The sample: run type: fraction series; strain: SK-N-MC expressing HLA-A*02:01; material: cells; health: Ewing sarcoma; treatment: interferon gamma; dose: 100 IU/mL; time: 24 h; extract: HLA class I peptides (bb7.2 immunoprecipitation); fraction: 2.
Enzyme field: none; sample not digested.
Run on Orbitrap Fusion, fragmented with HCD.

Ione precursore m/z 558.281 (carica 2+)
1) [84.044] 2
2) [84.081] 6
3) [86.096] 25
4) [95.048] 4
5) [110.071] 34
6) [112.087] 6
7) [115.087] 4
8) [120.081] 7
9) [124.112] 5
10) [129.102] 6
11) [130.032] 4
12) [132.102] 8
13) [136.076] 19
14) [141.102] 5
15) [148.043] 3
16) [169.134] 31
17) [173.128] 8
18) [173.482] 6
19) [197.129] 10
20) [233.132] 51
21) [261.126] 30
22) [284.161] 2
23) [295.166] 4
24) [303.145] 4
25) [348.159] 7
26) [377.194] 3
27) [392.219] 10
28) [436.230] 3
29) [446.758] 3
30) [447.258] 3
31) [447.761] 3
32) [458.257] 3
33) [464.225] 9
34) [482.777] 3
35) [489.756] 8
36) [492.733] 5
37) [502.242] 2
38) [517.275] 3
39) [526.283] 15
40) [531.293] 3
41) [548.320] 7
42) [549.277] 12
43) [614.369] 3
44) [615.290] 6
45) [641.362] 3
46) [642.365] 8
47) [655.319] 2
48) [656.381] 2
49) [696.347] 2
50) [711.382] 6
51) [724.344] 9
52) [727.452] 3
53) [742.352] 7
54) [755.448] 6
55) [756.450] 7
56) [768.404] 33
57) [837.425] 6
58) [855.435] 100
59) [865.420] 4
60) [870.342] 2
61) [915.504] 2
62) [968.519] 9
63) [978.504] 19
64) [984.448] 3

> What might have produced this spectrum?
* M(ox)LSGYRPYL 99%

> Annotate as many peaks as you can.
855.435 y7+ | 233.132 a2+ | 768.404 y6+ | 261.126 b2+ | 86.096 imm L/I | 136.076 imm Y | 526.283 prec-CH4SO++ | 549.277 prec-H2O++ | 392.219 y3+ | 197.129 b2-CH4SO+ | 968.519 y8+ | 724.344 b6+ | 464.225 internal-SGYR | 132.102 y1+ | 348.159 b3+ | 548.320 y4+ | 112.087 imm R-NH3 | 837.425 y7-H2O+ | 711.382 y5+ | 492.733 b8++ | 295.166 y2+ | 531.293 y4-NH3+ | 377.194 internal-GYR | 284.161 b3-CH4SO+ | 696.347 a6+